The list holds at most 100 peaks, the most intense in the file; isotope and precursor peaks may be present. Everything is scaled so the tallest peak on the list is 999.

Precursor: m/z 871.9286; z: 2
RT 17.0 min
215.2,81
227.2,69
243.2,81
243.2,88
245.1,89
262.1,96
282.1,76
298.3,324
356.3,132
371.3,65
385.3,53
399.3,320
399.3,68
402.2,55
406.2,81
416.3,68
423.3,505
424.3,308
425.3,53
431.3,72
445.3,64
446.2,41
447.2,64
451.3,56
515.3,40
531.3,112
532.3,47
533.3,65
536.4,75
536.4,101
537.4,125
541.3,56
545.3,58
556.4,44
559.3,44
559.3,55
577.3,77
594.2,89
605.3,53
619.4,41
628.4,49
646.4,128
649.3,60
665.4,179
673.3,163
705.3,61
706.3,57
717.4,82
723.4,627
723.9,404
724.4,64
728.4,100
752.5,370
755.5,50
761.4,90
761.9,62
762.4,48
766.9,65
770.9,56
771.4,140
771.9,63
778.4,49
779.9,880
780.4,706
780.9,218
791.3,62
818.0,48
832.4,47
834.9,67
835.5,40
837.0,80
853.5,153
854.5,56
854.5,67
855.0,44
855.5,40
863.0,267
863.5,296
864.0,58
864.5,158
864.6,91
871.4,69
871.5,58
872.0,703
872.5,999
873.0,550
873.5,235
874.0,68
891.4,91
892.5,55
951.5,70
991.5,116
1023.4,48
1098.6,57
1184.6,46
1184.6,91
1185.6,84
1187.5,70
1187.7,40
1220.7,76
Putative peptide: AILTC(+57.02)SDETSEIYLK
Probability: 99%
Modified residues: carbamidomethylation on C5; Chemical formula: C75H123N17O28S; Theoretical neutral mass: 1741.8444 Da; Error: -1.0 ppm; Matched intensity: 35%; From protein: Vacuolar protein sorting-associated protein 41 (VPS41, P38959); Protein's organism: Saccharomyces cerevisiae; Neutral mass: 1741.843 Da; Order taken from the database: A1-I2, Y13-K15
Peaks accounted for:
* 243.2 = y2-NH3
* 298.3 = b3
* 371.3 = a4
* 399.3 = b4
* 406.2 = y3-NH3
* 423.3 = y3
* 531.3 = a5
* 536.4 = y4
* 541.3 = b5-H2O
* 559.3 = b5
* 628.4 = b6-H2O
* 646.4 = b6
* 665.4 = y5
* 723.4 = y12^2
* 752.5 = y6
* 761.4 = b7
* 779.9 = y13^2
* 835.5 = y7-H2O
* 853.5 = y7
* 854.5 = y7+i
* 863.0 = parent-H2O^2
* 991.5 = b9
* 1184.6 = y10
* 1185.6 = y10+i

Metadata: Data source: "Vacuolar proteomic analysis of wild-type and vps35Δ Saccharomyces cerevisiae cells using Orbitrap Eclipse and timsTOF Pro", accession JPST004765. The sample under study is from Saccharomyces cerevisiae. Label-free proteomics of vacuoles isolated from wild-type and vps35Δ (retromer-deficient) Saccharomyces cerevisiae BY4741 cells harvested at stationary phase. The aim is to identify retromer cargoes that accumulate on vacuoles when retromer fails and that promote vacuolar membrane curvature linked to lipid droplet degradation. Sample conditions: strain: BY4741; material: isolated vacuoles; genotype: wild type; time: stationary phase. The enzyme used for digestion was trypsin. The fragment scans are low resolution (about ±0.5 m/z).